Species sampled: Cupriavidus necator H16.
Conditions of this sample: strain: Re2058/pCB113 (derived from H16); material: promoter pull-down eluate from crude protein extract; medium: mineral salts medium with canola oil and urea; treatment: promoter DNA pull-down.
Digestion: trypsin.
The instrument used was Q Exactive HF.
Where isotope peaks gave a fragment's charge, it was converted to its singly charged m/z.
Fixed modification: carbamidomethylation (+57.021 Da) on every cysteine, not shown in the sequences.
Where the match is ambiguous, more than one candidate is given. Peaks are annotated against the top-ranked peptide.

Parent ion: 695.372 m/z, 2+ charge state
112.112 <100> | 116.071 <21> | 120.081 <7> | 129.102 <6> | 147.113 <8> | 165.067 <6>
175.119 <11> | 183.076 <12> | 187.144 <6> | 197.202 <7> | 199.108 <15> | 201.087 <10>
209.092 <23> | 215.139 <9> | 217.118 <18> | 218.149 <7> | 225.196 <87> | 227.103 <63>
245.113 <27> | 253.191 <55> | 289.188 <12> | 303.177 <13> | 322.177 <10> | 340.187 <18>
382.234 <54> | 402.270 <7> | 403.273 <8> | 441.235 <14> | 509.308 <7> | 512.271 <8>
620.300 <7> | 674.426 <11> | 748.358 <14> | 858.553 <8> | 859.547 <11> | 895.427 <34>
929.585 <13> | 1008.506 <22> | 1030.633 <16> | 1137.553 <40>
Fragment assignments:
y1 +R	175.119
y2 +Q	303.177
y5 +TSE	620.300
y6 +Q	748.358
y7 +F	895.427
y8 +I	1008.506
y9 +E	1137.553
b2 +[Delta:H(2)C(2)]-IL	253.191
b3 +E	382.234
a1	112.112
a2	225.196
Imm-F	120.081
Rank 1: [Delta:H(2)C(2)]-ILEIFQTSEQR
Match probability: 75%
Neutral mass: 1388.729 Da